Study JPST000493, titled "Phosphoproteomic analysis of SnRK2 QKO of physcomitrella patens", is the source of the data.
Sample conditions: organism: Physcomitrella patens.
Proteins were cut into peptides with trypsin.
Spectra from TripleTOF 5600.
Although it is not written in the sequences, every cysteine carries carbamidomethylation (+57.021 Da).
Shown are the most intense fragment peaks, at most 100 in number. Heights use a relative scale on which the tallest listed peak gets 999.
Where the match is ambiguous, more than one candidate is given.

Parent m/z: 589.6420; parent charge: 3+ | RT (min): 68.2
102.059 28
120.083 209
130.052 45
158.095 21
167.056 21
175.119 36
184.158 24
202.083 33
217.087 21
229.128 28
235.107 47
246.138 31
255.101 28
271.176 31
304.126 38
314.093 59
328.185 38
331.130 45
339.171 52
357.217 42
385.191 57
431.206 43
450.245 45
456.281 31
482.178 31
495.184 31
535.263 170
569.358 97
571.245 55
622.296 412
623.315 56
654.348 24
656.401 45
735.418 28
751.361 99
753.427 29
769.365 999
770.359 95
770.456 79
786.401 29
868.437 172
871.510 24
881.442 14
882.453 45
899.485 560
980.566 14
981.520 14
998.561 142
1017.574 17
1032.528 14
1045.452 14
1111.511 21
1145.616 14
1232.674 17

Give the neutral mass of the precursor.
The m/z less the proton mass (1.00728), all multiplied by 3, is 1765.904 Da.

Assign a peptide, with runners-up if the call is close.
KLDVISNEVFSSCLR
Reliability: 99%

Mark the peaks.
F immonium	120.083
y1-NH3	158.095
y1	175.119
int(SN)	202.083
int(FS)	235.107
y2-NH3	271.176
int(LDV)	328.185
b3	357.217
y6^2+	385.191
y3-NH3	431.206
b8^2+	450.245
b4	456.281
y4	535.263
b5	569.358
y5	622.296
b6	656.401
y6-H2O	751.361
b7-NH3	753.427
y6	769.365
y7	868.437
b8-NH3	882.453
b8	899.485
b9-NH3	981.520
b9	998.561
y9	1111.511
b10	1145.616
b11	1232.674

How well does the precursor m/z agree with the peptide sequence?
The error is +0.5 ppm relative to the theoretical m/z of 589.6417.

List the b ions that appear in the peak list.
b3, b4, b5, b6, b8, b9, b10 and b11.